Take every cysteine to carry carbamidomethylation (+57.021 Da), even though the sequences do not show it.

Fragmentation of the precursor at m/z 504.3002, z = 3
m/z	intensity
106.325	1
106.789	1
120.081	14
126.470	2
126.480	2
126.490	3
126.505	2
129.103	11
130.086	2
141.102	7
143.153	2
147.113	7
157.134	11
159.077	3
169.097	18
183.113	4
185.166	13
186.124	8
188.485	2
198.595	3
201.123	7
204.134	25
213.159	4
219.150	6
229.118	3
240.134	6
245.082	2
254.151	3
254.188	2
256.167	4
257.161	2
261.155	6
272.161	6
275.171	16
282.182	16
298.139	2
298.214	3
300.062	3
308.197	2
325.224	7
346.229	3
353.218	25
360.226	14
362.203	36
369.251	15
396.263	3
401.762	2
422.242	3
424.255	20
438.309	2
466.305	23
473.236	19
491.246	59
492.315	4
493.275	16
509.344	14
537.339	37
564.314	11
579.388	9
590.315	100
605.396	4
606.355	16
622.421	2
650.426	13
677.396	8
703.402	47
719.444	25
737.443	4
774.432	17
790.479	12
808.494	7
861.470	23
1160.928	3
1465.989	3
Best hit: APAIALLSALVESAGK, probability 99%
Chemical formula: C68H119N17O21
Precursor error: +1.4 ppm
Intensity explained: 81%
Backbone bonds with an ion: 14 of 15
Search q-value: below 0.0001
Source protein: Nucleoporin NUP188 (SMACR_02230, A0A8S8ZMT2)
Protein's organism: Sordaria macrospora
Observed mass: 1509.879 Da
Fragment matches: y1-H2O = 129.103, y1-NH3 = 130.086, a2 = 141.102, y1 = 147.113, internal-SA = 159.077, b2 = 169.097, internal-LS-H2O = 183.113, internal-LV-CO = 185.166, y2-H2O = 186.124, internal-LS = 201.123, y2 = 204.134, internal-LV = 213.159, internal-VE = 229.118, b3 = 240.134, internal-LSA-H2O = 254.151, internal-AIA = 256.167, y3-H2O = 257.161, internal-LSA = 272.161, y3 = 275.171, internal-PAI = 282.182, internal-IAL = 298.214, a4 = 325.224, b4 = 353.218, y4 = 362.203, internal-AIAL = 369.251, a5 = 396.263, b5 = 424.255, internal-PAIAL = 466.305, y5-H2O = 473.236, y5 = 491.246, a6 = 509.344, b6 = 537.339, internal-PAIALL = 579.388, y6 = 590.315, b7 = 650.426, y7 = 703.402, b8-H2O = 719.444, y8 = 774.432, b9-H2O = 790.479, b9 = 808.494, y9 = 861.470

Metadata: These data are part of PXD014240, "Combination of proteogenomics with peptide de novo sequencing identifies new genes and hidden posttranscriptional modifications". Sampled organism(s): Sordaria macrospora. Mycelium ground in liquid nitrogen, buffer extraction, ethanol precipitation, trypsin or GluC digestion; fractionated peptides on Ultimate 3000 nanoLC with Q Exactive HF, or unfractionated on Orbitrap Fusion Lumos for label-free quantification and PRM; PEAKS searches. Conditions of this sample: strain: R19027 (wild type); genotype: wild type; genome: PRJNA391581; material: mycelium; time: 7 days; medium: BMM liquid medium; method: trypsin digestion, pH 8. Proteins were digested with trypsin.